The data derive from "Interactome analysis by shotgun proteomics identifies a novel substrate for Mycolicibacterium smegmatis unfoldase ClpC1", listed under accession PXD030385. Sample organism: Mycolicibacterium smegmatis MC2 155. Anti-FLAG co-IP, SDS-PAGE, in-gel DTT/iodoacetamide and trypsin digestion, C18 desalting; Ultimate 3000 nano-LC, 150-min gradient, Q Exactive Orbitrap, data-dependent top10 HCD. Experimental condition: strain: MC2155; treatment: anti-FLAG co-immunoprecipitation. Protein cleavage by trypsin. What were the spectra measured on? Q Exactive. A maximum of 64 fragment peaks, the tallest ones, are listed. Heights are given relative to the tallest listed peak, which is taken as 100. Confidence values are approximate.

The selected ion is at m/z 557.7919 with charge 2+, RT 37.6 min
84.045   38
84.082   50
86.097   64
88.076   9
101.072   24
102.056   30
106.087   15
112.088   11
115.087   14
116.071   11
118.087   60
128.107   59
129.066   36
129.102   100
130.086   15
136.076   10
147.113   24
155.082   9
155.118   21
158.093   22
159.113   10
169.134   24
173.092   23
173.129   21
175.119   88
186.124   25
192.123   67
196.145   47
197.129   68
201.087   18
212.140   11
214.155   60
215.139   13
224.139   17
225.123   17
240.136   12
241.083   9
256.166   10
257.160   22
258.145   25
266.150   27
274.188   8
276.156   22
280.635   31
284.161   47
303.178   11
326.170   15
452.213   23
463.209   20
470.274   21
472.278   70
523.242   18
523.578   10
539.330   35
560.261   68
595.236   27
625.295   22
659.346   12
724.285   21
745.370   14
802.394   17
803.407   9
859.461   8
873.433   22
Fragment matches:
y1 147.11
y2 276.16
y4 472.28
y7 745.37
y8 802.39
y9 873.43
y1-H2O 129.10
y1-NH3 130.09
y2-H2O 258.15
b2-H2O 224.14
b2-NH3 225.12
b7-H2O 625.30
a1 101.07
a2 214.16
internal PVE 326.17
imm E-H2O 84.05
imm K-NH3 84.08
imm L/I 86.10
imm E 102.06
Plausible peptides:
#1 QIAGGTDPVEK - high
Modified residues: none
Molecular formula: C47H79N13O18
Theoretical neutral mass: 1113.5666 Da
Precursor mass error: +2.4 ppm
Share of listed intensity explained: 36%
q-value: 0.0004
Measured neutral mass: 1113.569 Da
Residues the ladder does not order: Q1-I2, G5-D7, P8-V9